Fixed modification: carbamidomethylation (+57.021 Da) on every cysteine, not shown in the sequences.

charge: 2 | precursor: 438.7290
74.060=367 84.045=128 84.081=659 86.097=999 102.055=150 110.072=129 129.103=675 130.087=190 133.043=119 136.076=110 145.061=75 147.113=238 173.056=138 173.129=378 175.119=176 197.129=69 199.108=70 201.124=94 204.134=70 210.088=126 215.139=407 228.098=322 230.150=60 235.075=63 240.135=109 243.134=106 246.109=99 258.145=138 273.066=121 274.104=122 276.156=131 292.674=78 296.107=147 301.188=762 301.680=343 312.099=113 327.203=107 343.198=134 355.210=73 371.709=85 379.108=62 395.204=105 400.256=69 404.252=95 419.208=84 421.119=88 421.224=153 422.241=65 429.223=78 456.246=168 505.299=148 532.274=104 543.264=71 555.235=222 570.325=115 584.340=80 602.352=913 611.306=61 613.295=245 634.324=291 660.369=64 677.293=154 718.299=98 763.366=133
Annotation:
147.113,y1
204.134,y2
301.188,y3
400.256,y4
634.324,y6
763.366,y7
243.134,b2
129.103,y1-H2O
130.087,y1-NH3
570.325,y6-CH4SO
215.139,a2
84.045,imm(E-H2O)
84.081,imm(K-NH3)
86.097,imm(L/I)
102.055,imm(E)
Proposed peptide: LESM(+15.99)VPGK, 0.99
Formula: C37H65N9O13S
Error: +1.4 ppm
Cleavages seen: 6 of 7
Neutral mass: 875.443 Da
Order taken from the database: S3-M4

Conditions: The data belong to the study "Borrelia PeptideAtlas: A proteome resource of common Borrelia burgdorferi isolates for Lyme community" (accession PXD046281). Organism: Borreliella burgdorferi. Sample details: run type: fraction series; strain: B31-5A4; extract: total proteome, high pH reversed-phase fractionation; fraction: fraction 10.